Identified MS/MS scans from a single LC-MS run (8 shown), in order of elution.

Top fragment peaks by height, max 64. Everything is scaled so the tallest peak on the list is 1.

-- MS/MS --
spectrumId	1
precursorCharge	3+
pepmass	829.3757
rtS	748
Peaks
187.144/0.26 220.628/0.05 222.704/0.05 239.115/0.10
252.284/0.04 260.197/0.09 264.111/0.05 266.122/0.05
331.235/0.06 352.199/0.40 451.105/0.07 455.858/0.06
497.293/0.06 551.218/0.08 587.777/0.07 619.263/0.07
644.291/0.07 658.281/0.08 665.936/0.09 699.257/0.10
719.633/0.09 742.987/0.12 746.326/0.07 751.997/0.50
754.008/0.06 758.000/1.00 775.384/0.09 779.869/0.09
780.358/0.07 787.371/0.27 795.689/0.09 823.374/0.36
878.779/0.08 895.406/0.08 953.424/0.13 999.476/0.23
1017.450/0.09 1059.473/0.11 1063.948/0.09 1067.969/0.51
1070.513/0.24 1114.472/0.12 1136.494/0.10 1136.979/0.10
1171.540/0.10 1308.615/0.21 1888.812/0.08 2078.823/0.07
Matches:
#1 TLHTEDTDHQHTASHGEEEALK	99%
Modified residues: none
Theoretical neutral mass: 2485.1106 Da
Taxon: Homo sapiens
Fragment ions: 187.144 -> a2, 239.115 -> HT internal, 260.197 -> y2, 266.122 -> HQ internal, 331.235 -> y3, 352.199 -> b3, 658.281 -> b11²⁺, 758.000 -> y20³⁺, 775.384 -> y7, 780.358 -> b7-H2O, 787.371 -> y14²⁺, 823.374 -> prec-H2O³⁺, 895.406 -> y16²⁺, 999.476 -> y9, 1017.450 -> y18²⁺, 1067.969 -> y19²⁺, 1070.513 -> y10, 1136.494 -> y20²⁺, 1308.615 -> y12

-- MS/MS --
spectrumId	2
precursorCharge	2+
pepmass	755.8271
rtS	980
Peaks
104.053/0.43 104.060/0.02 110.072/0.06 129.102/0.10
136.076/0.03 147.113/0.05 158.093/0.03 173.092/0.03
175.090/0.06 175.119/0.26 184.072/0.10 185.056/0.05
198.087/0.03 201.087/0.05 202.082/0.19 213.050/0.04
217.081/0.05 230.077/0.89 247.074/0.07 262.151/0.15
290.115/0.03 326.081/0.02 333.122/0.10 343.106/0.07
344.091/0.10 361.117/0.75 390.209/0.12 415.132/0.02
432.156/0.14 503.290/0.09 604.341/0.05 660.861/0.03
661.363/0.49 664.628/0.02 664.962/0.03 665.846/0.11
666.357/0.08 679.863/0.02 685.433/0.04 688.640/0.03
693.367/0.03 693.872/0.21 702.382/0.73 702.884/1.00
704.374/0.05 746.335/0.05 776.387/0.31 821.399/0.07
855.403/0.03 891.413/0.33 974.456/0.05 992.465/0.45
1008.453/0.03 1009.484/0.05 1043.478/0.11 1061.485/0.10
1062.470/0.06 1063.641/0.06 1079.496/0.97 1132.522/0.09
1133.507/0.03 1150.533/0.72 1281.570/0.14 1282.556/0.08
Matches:
#1 NDMASTDDGTLQSR	99%
Modified residues: none
Theoretical neutral mass: 1509.6365 Da
Taxon: Homo sapiens
Fragment ions: 104.053 -> Imm-M, 158.093 -> y1-NH3, 175.119 -> y1, 202.082 -> a2, 213.050 -> b2-NH3, 217.081 -> TD internal, 230.077 -> b2, 247.074 -> DM internal, 262.151 -> y2, 290.115 -> MAS internal, 333.122 -> a3, 343.106 -> b3-H2O, 344.091 -> b3-NH3, 361.117 -> b3, 390.209 -> y3, 415.132 -> b4-NH3, 432.156 -> b4, 503.290 -> y4, 604.341 -> y5, 661.363 -> y6, 776.387 -> y7, 891.413 -> y8, 974.456 -> y9-H2O, 992.465 -> y9, 1061.485 -> y10-H2O, 1062.470 -> y10-NH3, 1079.496 -> y10, 1132.522 -> y11-H2O, 1133.507 -> y11-NH3, 1150.533 -> y11, 1281.570 -> y12

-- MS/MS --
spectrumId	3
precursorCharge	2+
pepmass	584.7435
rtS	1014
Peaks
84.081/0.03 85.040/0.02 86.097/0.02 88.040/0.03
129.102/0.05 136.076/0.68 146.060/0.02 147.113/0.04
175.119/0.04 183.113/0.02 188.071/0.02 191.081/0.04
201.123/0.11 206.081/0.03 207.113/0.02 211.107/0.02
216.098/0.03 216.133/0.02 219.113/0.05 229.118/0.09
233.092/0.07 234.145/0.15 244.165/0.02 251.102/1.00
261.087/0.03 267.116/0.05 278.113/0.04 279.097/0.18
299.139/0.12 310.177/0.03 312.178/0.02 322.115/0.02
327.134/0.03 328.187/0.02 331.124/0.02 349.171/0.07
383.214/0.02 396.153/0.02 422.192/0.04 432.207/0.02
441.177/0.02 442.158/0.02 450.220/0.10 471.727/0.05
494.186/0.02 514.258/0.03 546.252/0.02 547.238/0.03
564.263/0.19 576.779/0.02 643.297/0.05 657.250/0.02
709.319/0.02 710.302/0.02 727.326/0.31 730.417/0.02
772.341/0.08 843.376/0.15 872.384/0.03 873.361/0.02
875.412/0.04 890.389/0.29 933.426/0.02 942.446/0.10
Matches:
#1 DYYYNTDSK	99%
Modified residues: none
Theoretical neutral mass: 1167.4720 Da
Taxon: Homo sapiens
Fragment ions: 84.081 -> Imm-K-NH3, 88.040 -> a1, 129.102 -> y1-H2O, 136.076 -> Imm-Y, 147.113 -> y1, 216.098 -> NT internal, 216.133 -> y2-H2O, 234.145 -> y2, 251.102 -> a2, 261.087 -> b2-H2O, 278.113 -> YN internal, 279.097 -> b2, 299.139 -> YY-CO internal, 327.134 -> YY internal, 331.124 -> NTD internal, 349.171 -> y3, 432.207 -> y4-H2O, 441.177 -> YYN internal, 442.158 -> b3, 450.220 -> y4, 494.186 -> YNTD internal, 546.252 -> y5-H2O, 547.238 -> y5-NH3, 564.263 -> y5, 709.319 -> y6-H2O, 710.302 -> y6-NH3, 727.326 -> y6, 872.384 -> y7-H2O, 873.361 -> y7-NH3, 890.389 -> y7

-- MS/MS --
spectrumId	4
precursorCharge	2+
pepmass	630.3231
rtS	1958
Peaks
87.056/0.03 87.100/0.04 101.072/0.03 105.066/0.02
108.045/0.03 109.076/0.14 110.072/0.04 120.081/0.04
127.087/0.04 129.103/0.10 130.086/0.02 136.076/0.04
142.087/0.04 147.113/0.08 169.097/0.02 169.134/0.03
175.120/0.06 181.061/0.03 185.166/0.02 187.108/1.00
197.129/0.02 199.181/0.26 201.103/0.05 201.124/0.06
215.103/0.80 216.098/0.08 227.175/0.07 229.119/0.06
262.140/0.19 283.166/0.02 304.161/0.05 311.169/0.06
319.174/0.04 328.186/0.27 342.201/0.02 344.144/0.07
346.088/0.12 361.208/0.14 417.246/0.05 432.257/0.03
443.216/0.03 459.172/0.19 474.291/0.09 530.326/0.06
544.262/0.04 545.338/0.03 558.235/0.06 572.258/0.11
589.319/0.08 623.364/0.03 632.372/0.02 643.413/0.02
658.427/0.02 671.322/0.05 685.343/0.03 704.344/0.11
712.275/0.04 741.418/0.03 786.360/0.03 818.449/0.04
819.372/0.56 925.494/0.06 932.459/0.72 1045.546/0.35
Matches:
#1 DVILDDDLVDK	99%
Modified residues: none
Theoretical neutral mass: 1258.6293 Da
Taxon: Homo sapiens
Fragment ions: 129.103 -> y1-H2O, 130.086 -> y1-NH3, 147.113 -> y1, 187.108 -> a2, 199.181 -> IL-CO internal, 201.124 -> LD-CO internal, 215.103 -> b2, 227.175 -> IL internal, 229.119 -> LD internal, 262.140 -> y2, 328.186 -> b3, 342.201 -> ILD internal, 344.144 -> LDD internal, 346.088 -> DDD internal, 361.208 -> y3, 443.216 -> DDLV internal, 459.172 -> LDDD internal, 474.291 -> y4, 589.319 -> y5, 671.322 -> b6, 704.344 -> y6, 786.360 -> b7, 819.372 -> y7, 932.459 -> y8, 1045.546 -> y9

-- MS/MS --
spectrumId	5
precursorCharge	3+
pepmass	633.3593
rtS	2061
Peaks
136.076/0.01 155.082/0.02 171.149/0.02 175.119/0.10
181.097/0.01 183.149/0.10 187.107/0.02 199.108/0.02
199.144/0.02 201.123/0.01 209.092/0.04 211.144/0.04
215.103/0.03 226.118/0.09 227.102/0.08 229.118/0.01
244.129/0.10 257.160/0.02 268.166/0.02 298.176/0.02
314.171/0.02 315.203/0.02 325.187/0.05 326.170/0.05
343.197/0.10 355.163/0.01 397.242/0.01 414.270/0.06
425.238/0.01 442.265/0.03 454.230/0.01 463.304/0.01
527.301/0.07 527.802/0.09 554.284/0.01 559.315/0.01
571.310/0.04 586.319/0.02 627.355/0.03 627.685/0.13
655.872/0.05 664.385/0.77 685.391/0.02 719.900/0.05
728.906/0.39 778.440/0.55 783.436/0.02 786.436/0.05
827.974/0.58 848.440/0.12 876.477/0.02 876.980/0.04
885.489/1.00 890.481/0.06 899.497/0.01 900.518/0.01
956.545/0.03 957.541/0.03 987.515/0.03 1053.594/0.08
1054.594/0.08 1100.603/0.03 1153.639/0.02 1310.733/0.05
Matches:
#1 KDVVEPLLRPQWYVR	99%
Modified residues: none
Theoretical neutral mass: 1897.0574 Da
Taxon: Homo sapiens
Fragment ions: 136.076 -> Imm-Y, 171.149 -> VV-CO internal, 175.119 -> y1, 187.107 -> DV-CO internal, 199.144 -> VV internal, 201.123 -> VE-CO internal, 215.103 -> DV internal, 226.118 -> b2-H2O, 227.102 -> b2-NH3, 229.118 -> VE internal, 244.129 -> b2, 257.160 -> y2-NH3, 314.171 -> DVV internal, 315.203 -> a3, 325.187 -> b3-H2O, 326.170 -> b3-NH3, 343.197 -> b3, 425.238 -> b4-NH3, 442.265 -> b4, 554.284 -> b5-NH3, 559.315 -> y8²⁺, 571.310 -> b5, 627.355 -> prec-H2O³⁺, 627.685 -> prec-NH3³⁺, 655.872 -> y10-NH3²⁺, 664.385 -> y10²⁺, 719.900 -> y11-H2O²⁺, 728.906 -> y11²⁺, 778.440 -> y12²⁺, 827.974 -> y13²⁺, 848.440 -> y6, 876.477 -> y14-H2O²⁺, 876.980 -> y14-NH3²⁺, 885.489 -> y14²⁺, 987.515 -> y7-NH3, 1100.603 -> y8-NH3, 1310.733 -> y10-NH3
Likely co-fragmented peptide: PLPGITVGDIGPK (2+), giving 211.144 -> b2, 414.270 -> y4, 586.319 -> y6, 685.391 -> y7, 786.436 -> y8, 956.545 -> y10, 1053.594 -> y11

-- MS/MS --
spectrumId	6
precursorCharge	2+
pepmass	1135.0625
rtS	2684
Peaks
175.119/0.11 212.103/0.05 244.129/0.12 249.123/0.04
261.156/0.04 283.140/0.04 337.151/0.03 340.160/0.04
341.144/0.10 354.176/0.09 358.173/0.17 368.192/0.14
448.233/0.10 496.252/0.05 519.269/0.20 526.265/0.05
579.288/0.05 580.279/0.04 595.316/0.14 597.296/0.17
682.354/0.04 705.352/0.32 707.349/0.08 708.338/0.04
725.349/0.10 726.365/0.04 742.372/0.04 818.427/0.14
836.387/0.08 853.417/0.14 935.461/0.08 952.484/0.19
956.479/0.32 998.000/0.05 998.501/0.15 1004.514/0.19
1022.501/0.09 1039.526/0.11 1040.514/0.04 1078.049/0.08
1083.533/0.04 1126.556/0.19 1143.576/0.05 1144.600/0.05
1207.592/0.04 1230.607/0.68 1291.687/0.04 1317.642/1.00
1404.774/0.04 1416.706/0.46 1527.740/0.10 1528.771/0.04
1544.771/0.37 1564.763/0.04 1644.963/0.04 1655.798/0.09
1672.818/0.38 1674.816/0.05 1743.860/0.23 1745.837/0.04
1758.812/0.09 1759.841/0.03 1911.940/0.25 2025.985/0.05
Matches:
#1 DKNPAAQQVSPEWIWAC(cam)IR	99%
Modified residues: carbamidomethylation on C17
Theoretical neutral mass: 2268.1110 Da
Taxon: Homo sapiens
Fragment ions: 175.119 -> y1, 212.103 -> NP internal, 244.129 -> b2, 283.140 -> NPA internal, 340.160 -> b3-H2O, 341.144 -> b3-NH3, 354.176 -> NPAA internal, 358.173 -> b3, 368.192 -> PAAQ internal, 448.233 -> y3, 496.252 -> PAAQQ internal, 519.269 -> y4, 526.265 -> b5, 579.288 -> b6-H2O, 580.279 -> b6-NH3, 595.316 -> PAAQQV internal, 597.296 -> b6, 705.352 -> y5, 707.349 -> b7-H2O, 708.338 -> b7-NH3, 725.349 -> b7, 818.427 -> y6, 836.387 -> b8-NH3, 853.417 -> b8, 935.461 -> b9-NH3, 952.484 -> b9, 956.479 -> y16²⁺, 1004.514 -> y7, 1022.501 -> b10-NH3, 1039.526 -> b10, 1126.556 -> prec-NH3²⁺, 1230.607 -> y9, 1317.642 -> y10, 1416.706 -> y11, 1527.740 -> y12-NH3, 1544.771 -> y12, 1564.763 -> b14, 1655.798 -> y13-NH3, 1672.818 -> y13, 1743.860 -> y14, 1911.940 -> y16, 2025.985 -> y17

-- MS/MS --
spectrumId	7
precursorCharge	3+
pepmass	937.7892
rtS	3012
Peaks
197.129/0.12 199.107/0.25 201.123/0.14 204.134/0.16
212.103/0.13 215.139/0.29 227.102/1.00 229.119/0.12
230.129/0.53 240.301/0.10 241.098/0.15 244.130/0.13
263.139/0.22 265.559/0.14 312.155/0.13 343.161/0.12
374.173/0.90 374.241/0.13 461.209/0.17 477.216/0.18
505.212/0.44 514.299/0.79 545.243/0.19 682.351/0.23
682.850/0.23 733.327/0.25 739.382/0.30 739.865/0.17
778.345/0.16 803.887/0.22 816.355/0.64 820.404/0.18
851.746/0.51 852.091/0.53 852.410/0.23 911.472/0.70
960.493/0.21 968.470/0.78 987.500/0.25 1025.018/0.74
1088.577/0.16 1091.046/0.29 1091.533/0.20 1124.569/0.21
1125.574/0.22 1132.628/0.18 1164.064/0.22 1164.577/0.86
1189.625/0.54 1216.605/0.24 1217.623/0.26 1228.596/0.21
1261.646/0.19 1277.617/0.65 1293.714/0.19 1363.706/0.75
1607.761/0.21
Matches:
#1 WAPEFMIDTLENPAAHTFTYTGLGK with an M+1 precursor	90%
Modified residues: none
Theoretical neutral mass: 2809.3422 Da
Taxon: Homo sapiens
Fragment ions: 204.134 -> y2, 230.129 -> a2, 374.173 -> PEF internal, 374.241 -> y4, 461.209 -> MIDT internal, 505.212 -> PEFM internal, 682.351 -> y13²⁺, 682.850 -> y13²⁺ iso1, 739.382 -> y14²⁺, 803.887 -> y15²⁺, 851.746 -> y23³⁺, 968.470 -> y18²⁺, 987.500 -> y9, 1025.018 -> y19²⁺, 1124.569 -> y10, 1125.574 -> y10 iso1, 1164.064 -> y21²⁺, 1228.596 -> y22²⁺, 1363.706 -> y13

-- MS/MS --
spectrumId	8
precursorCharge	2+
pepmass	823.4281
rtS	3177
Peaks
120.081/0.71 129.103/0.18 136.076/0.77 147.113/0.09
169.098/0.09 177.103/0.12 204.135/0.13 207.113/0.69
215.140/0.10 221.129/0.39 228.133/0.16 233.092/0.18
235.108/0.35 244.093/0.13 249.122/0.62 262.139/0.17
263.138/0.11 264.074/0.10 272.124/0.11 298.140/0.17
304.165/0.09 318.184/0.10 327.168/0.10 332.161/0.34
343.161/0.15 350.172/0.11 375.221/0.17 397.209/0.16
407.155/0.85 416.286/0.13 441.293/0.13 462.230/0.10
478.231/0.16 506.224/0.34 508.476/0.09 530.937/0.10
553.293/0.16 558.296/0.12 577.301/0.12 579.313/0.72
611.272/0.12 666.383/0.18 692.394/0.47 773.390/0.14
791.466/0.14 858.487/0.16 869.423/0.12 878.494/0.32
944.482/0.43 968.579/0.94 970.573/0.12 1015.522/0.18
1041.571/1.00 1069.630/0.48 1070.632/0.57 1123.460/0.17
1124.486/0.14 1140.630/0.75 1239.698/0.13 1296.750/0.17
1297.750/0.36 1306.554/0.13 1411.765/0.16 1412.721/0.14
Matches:
#1 YAGDVVYSVIGFIDK	99%
Modified residues: none
Theoretical neutral mass: 1644.8399 Da
Taxon: Homo sapiens
Fragment ions: 120.081 -> Imm-F, 129.103 -> y1-H2O, 136.076 -> Imm-Y, 147.113 -> y1, 207.113 -> a2, 235.108 -> b2, 244.093 -> AGD internal, 262.139 -> y2, 263.138 -> VY internal, 272.124 -> GDV internal, 332.161 -> VYS-H2O internal, 343.161 -> AGDV internal, 350.172 -> VYS internal, 375.221 -> y3, 407.155 -> b4, 478.231 -> a5, 506.224 -> b5, 579.313 -> y5, 692.394 -> y6, 791.466 -> y7, 878.494 -> y8, 1041.571 -> y9, 1140.630 -> y10, 1239.698 -> y11, 1411.765 -> y13

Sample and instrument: Taxon: Homo sapiens. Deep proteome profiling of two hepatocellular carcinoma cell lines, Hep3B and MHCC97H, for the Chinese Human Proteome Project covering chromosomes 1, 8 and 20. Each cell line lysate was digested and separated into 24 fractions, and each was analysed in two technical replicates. Conditions of this sample: run type: fraction series; strain: Hep3B; material: cells; health: hepatocellular carcinoma; method: Q Exactive, data-dependent LC-MS/MS; fraction: fraction 14. Peptides were fragmented with HCD.